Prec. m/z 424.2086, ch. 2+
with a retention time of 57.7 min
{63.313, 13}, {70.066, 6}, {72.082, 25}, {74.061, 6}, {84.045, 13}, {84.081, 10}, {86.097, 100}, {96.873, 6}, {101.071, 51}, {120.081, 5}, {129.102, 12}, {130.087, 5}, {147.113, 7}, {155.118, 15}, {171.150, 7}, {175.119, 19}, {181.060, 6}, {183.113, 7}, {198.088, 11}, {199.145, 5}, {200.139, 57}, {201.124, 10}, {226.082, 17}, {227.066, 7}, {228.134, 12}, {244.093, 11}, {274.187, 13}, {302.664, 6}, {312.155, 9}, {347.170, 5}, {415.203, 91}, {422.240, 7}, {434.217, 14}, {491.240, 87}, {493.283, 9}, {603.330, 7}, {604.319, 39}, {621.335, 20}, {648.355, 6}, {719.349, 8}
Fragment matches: 175.119 is y1 +R, 274.187 is y2 +V, 434.217 is y3 +C(+57.02), 491.240 is y4 +G, 604.319 is y5 +I, 302.664 is y5^2, 719.349 is y6 +D, 244.093 is b2 +QD, 226.082 is b2-H2O, 227.066 is b2-NH3, 101.071 is a1, 415.203 is prec-H2O^2, 72.082 is Imm-V, 84.045 is Imm-Q-NH3, 86.097 is Imm-L/I
Match: QDIGC(+57.02)VR
Match probability: 99%
Modifications: carbamidomethylation on C5 | Formula: C33H58N12O12S | Calculated mass: 846.4018 Da | Bonds covered: 6 of 6 | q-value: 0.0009 | Termini: one end was not made by the enzyme | Residues the ladder does not order: none

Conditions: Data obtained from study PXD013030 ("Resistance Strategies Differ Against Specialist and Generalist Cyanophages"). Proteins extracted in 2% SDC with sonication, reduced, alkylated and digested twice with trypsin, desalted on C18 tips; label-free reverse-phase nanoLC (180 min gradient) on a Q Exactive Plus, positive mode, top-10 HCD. Sample conditions: organism: Synechococcus; treatment: cyanophage infection. Digestion was done with trypsin. Fragmentation | HCD.